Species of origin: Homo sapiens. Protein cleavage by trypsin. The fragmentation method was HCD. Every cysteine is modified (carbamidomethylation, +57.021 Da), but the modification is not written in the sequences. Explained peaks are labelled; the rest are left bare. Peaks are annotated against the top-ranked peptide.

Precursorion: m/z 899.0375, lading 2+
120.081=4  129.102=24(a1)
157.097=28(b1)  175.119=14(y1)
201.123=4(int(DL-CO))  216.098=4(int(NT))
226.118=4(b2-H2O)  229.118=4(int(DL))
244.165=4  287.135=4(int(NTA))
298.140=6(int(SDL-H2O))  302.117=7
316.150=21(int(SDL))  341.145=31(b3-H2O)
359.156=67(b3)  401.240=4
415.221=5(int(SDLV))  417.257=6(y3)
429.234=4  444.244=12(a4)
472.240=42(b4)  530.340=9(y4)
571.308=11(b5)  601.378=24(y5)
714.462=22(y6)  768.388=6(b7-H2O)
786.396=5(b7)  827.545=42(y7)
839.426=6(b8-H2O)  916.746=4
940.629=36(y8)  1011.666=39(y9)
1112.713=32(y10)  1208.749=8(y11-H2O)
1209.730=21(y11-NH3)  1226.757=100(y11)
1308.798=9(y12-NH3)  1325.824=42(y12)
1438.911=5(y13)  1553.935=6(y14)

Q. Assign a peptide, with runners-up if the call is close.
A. [+43.0058]-LSDLVNTAILIALNKR (very high, 99%)

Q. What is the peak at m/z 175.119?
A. The peak at m/z 175.119 is assigned to y1, which represents the last residue (R), charge 1+.

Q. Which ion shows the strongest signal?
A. The peak at m/z 1226.757 is y11: the last 11 residues (NTAILIALNKR), charge 1+.